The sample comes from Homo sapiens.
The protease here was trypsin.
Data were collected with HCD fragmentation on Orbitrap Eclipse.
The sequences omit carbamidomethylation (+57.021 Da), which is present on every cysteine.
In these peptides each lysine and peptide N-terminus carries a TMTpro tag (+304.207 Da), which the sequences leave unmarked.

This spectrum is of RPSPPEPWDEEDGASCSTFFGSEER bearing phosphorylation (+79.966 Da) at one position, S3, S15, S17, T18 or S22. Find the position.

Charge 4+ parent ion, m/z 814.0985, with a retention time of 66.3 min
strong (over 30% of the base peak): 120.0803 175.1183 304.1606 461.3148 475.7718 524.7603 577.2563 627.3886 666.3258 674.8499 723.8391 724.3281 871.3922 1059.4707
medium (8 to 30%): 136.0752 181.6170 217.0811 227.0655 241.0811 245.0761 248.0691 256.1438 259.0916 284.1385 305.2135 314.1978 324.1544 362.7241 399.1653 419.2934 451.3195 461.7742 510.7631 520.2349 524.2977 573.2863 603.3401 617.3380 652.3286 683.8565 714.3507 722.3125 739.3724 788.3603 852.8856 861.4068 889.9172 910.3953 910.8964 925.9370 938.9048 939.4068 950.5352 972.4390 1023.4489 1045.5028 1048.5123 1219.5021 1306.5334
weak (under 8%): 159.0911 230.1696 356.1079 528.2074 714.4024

S3 is the site: RPS(+79.97)PPEPWDEEDGASCSTFFGSEER. ion(s): b6^2 at 524.7603, b8^2 at 666.3258 and b9^2 at 723.8391 | fits: S3 | does not fit: S15. The assignment to S3 agrees with b6^2 at 524.7603, b9^2 at 723.8391 and y9 at 1059.4707, while the assignment to S17 does not. Looking at b6^2 at 524.7603, b9^2 at 723.8391 and y9 at 1059.4707, the match is with S3, not with T18.

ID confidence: 0.99
Peak assignments:
120.08 → imm(F)
159.09 → imm(W)
175.12 → y1
217.08 → internal SE
227.07 → internal DE-H2O
241.08 → internal EE-H2O
245.08 → internal DE
248.07 → internal SC
256.14 → internal PW-CO
259.09 → internal EE
284.14 → internal PW
304.16 → y2
305.21 → intact tag
314.20 → b3-H3PO4^2
324.15 → internal PPE
362.72 → b4-H3PO4^2
399.17 → internal PWD
461.31 → b1
475.77 → b6-H3PO4^2
520.23 → y4
524.30 → b7-H3PO4^2
524.76 → b6^2
528.21 → internal EPWD
573.29 → b7^2
577.26 → y5
617.34 → b8-H3PO4^2
627.39 → b3-H3PO4
666.33 → b8^2
674.85 → b9-H3PO4^2
722.31 → internal PPEPWD
723.84 → b9^2
724.33 → y6
739.37 → b10-H3PO4^2
788.36 → b10^2
852.89 → b11^2
861.41 → b12-H3PO4^2
871.39 → y7
889.92 → b13-H3PO4^2
910.40 → b12^2
910.90 → b12^2 iso1
938.90 → b13^2
939.41 → b13^2 iso1
950.54 → b6-H3PO4
972.44 → y8
1048.51 → b6
1059.47 → y9
1219.50 → y10
1306.53 → y11